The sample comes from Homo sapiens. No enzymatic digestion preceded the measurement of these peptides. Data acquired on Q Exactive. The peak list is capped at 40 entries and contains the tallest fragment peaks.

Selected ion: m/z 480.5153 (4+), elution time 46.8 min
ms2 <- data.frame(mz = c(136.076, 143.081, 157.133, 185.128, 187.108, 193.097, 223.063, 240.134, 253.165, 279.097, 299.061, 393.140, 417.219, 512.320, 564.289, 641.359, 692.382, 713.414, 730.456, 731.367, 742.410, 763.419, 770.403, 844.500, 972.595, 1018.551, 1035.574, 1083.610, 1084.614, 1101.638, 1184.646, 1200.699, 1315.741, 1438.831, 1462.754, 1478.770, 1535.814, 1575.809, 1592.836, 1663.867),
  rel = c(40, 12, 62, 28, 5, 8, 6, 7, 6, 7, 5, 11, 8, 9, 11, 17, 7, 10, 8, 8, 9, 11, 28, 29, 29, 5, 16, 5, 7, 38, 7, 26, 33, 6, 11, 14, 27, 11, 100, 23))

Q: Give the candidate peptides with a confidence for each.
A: ALAAGGYDVEKNNSRIKL, 0.99

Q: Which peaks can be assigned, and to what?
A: imm(Y) at 136.076 | AA internal at 143.081 | a2+ at 157.133 | b2+ at 185.128 | YD internal at 279.097 | GGYD internal at 393.140 | y6+ at 730.456 | y7+ at 844.500 | y8+ at 972.595 | y9-NH3+ at 1084.614 | y9+ at 1101.638 | y10+ at 1200.699 | y11+ at 1315.741 | y13+ at 1535.814 | y14-NH3+ at 1575.809 | y14+ at 1592.836 | y15+ at 1663.867